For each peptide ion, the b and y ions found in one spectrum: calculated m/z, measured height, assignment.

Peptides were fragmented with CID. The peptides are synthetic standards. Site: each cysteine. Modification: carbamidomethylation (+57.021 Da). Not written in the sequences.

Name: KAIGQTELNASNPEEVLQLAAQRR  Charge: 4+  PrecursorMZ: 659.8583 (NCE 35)
185.626: 1% [b4++]
200.139: 1% [b2+]
201.122: 1% [y5+++]
230.143: 1% [y3++]
238.817: 1% [y6+++]
249.655: 1% [b5++]
300.179: 1% [b6++]
301.180: 1% [y5++]
313.223: 3% [b3+]
319.198: 1% [y8+++]
331.220: 1% [y2+]
352.221: 1% [y9+++]
357.722: 2% [y6++]
364.701: 5% [b7++]
370.245: 2% [b4+]
395.235: 3% [y10+++]
421.243: 4% [b8++]
421.751: 3% [y7++]
438.249: 1% [y11+++]
459.279: 2% [y3+]
470.600: 31% [y12+++]
478.264: 10% [b9++]
478.293: 10% [y8++]
498.303: 7% [b5+]
508.614: 11% [y13+++]
513.783: 16% [b10++]
527.828: 4% [y9++]
530.316: 5% [y4+]
537.625: 4% [y14+++]
557.299: 15% [b11++]
561.304: 9% [y15+++]
592.349: 12% [y10++]
599.318: 19% [y16+++]
599.351: 19% [b6+]
601.353: 9% [y5+]
614.320: 26% [b12++]
637.013: 21% [y17+++]
705.397: 100% [y12++]
713.710: 7% [y19+++]
714.437: 6% [y6+]
727.368: 3% [b14++]
728.394: 17% [b7+]
756.396: 5% [y20+++]
762.418: 55% [y13++]
775.403: 8% [y21+++]
805.934: 73% [y14++]
821.438: 4% [b23+++]
841.423: 48% [b16++]
841.453: 48% [y15++]
841.478: 48% [b8+]
842.495: 14% [y7+]
898.474: 49% [y16++]
955.016: 6% [y17++]
955.521: 10% [b9+]
955.580: 10% [y8+]
1018.537: 1% [b19++]
1019.537: 2% [y18++]
1026.558: 2% [b10+]
1054.648: 1% [y9+]
1089.574: 1% [b21++]
1113.590: 2% [b11+]
1134.091: 1% [y20++]
1153.603: 1% [b22++]
1162.601: 1% [y21++]
1183.691: 1% [y10+]
1227.633: 1% [b12+]
1312.733: 1% [y11+]
1324.686: 1% [b13+]
1453.728: 1% [b14+]

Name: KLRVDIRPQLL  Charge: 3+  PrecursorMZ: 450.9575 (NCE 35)
132.102: 6% [y1+]
242.186: 1% [b2+]
245.186: 7% [y2+]
249.182: 1% [b4++]
306.695: 10% [b5++]
313.703: 1% [y5++]
363.237: 1% [b6++]
373.245: 1% [y3+]
398.287: 13% [b3+]
427.758: 1% [y7++]
441.288: 6% [b7++]
470.297: 5% [y4+]
489.814: 1% [b8++]
497.356: 1% [b4+]
553.843: 40% [b9++]
555.343: 6% [y9++]
610.385: 100% [b10++]
611.885: 40% [y10++]
612.383: 30% [b5+]
626.398: 3% [y5+]
725.467: 1% [b6+]
739.482: 10% [y6+]
854.509: 1% [y7+]
881.568: 1% [b7+]
953.578: 1% [y8+]

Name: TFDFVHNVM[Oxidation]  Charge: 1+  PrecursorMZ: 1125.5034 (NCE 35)
364.150: 1% [b3+]
379.165: 1% [y3+]
511.219: 3% [b4+]
516.224: 15% [y4+]
610.287: 2% [b5+]
615.292: 4% [y5+]
747.346: 19% [b6+]
762.360: 7% [y6+]
861.389: 34% [b7+]
877.387: 3% [y7+]
960.457: 100% [b8+]
1024.456: 1% [y8+]

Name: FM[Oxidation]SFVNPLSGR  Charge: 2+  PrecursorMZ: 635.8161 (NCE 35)
232.140: 5% [y2+]
265.158: 1% [y5++]
295.111: 23% [b2+]
319.172: 12% [y3+]
322.180: 1% [y6++]
382.143: 10% [b3+]
432.257: 2% [y4+]
445.248: 1% [y8++]
488.764: 1% [y9++]
529.212: 58% [b4+]
529.309: 58% [y5+]
562.282: 5% [y10++]
628.280: 9% [b5+]
643.352: 45% [y6+]
742.323: 56% [b6+]
742.421: 56% [y7+]
839.376: 1% [b7+]
889.489: 18% [y8+]
952.460: 6% [b8+]
976.521: 100% [y9+]
1039.492: 4% [b9+]
1096.513: 1% [b10+]
1123.556: 1% [y10+]

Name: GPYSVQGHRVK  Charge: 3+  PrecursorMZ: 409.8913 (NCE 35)
147.113: 1% [y1+]
155.081: 6% [b2+]
246.181: 1% [y2+]
270.174: 1% [y4++]
298.685: 1% [y5++]
318.145: 4% [b3+]
362.714: 2% [y6++]
402.282: 1% [y3+]
405.177: 1% [b4+]
455.764: 34% [y8++]
491.746: 1% [b9++]
504.245: 1% [b5+]
537.296: 100% [y9++]
539.341: 1% [y4+]
541.281: 1% [b10++]
585.823: 1% [y10++]
596.363: 1% [y5+]
724.421: 1% [y6+]
826.384: 1% [b8+]
910.522: 1% [y8+]

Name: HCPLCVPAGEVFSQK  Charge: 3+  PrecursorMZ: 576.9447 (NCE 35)
198.078: 1% [b3++]
254.620: 1% [b4++]
255.140: 1% [y4++]
275.171: 1% [y2+]
298.097: 3% [b2+]
334.636: 7% [b5++]
362.203: 7% [y3+]
369.195: 1% [y6++]
384.170: 14% [b6++]
395.150: 1% [b3+]
397.706: 1% [y7++]
432.696: 5% [b7++]
433.224: 2% [y8++]
468.215: 7% [b8++]
481.751: 100% [y9++]
508.234: 3% [b4+]
509.272: 7% [y4+]
531.285: 6% [y10++]
561.247: 5% [b10++]
608.340: 30% [y5+]
610.781: 11% [b11++]
611.300: 7% [y11++]
667.842: 1% [y12++]
668.264: 15% [b5+]
684.315: 19% [b12++]
716.369: 2% [y13++]
727.831: 2% [b13++]
737.383: 2% [y6+]
767.333: 43% [b6+]
791.861: 4% [b14++]
794.404: 10% [y7+]
796.384: 1% [y14++]
865.441: 3% [y8+]
935.423: 1% [b8+]
962.494: 36% [y9+]
992.444: 1% [b9+]
1061.563: 1% [y10+]
1121.487: 1% [b10+]
1220.555: 1% [b11+]

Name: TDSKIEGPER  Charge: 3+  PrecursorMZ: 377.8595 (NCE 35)
175.119: 2% [y1+]
201.111: 3% [y3++]
217.082: 12% [b2+]
229.622: 2% [y4++]
273.150: 1% [b5++]
294.143: 1% [y5++]
304.114: 1% [b3+]
304.162: 1% [y2+]
337.671: 3% [b6++]
350.685: 1% [y6++]
366.182: 8% [b7++]
401.214: 3% [y3+]
414.709: 2% [b8++]
414.732: 2% [y7++]
432.209: 1% [b4+]
458.236: 100% [y4+]
458.248: 100% [y8++]
479.230: 2% [b9++]
515.762: 18% [y9++]
545.293: 1% [b5+]
587.278: 3% [y5+]
674.336: 1% [b6+]
700.362: 3% [y6+]
731.357: 1% [b7+]
828.410: 1% [b8+]
828.457: 1% [y7+]

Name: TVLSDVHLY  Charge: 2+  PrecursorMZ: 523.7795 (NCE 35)
182.081: 1% [y1+]
201.123: 27% [b2+]
266.150: 1% [y4++]
295.165: 1% [y2+]
314.207: 7% [b3+]
367.179: 1% [y6++]
376.701: 1% [b7++]
401.239: 2% [b4+]
423.721: 11% [y7++]
432.224: 4% [y3+]
433.243: 2% [b8++]
473.256: 1% [y8++]
516.266: 1% [b5+]
531.293: 4% [y4+]
615.335: 1% [b6+]
646.320: 5% [y5+]
733.352: 23% [y6+]
752.394: 1% [b7+]
846.436: 100% [y7+]
865.478: 2% [b8+]
945.504: 1% [y8+]